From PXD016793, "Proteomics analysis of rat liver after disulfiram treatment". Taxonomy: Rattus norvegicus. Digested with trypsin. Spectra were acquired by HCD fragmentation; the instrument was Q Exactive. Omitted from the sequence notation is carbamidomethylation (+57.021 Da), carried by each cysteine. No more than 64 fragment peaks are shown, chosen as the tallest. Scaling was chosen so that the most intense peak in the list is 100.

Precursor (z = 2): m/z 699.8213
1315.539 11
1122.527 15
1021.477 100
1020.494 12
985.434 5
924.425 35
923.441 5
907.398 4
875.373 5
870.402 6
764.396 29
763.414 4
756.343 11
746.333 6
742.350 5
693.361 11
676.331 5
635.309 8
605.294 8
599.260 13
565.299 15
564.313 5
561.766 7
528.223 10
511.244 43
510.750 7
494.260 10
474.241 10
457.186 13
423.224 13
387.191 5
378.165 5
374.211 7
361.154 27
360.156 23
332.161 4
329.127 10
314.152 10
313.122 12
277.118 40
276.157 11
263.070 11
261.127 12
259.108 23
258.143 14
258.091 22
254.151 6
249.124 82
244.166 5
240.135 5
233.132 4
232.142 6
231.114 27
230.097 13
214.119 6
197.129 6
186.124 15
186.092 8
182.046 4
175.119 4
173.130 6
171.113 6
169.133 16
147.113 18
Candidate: EFTPCAQAAFQ[Deamidated]K
Estimated confidence: 99%
Mods: deamidation on Q11; Elemental formula: C62H91N15O20S; Calculated mass: 1397.6286 Da; Intensity explained: 65%; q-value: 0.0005; Neutral mass: 1397.628 Da
Assignments: 147.11 = y1; 276.16 = y2; 423.22 = y3; 494.26 = y4; 565.30 = y5; 693.36 = y6; 764.40 = y7; 924.43 = y8; 1021.48 = y9; 511.24 = y9++; 1122.53 = y10; 561.77 = y10++; 277.12 = b2; 378.17 = b3; 258.14 = y2-H2O; 676.33 = y6-NH3; 907.40 = y8-NH3; 259.11 = b2-H2O; 360.16 = b3-H2O; 249.12 = a2; 230.10 = int PC-CO; 258.09 = int PC; 329.13 = int PCA; 457.19 = int PCAQ; 528.22 = int PCAQA; 599.26 = int PCAQAA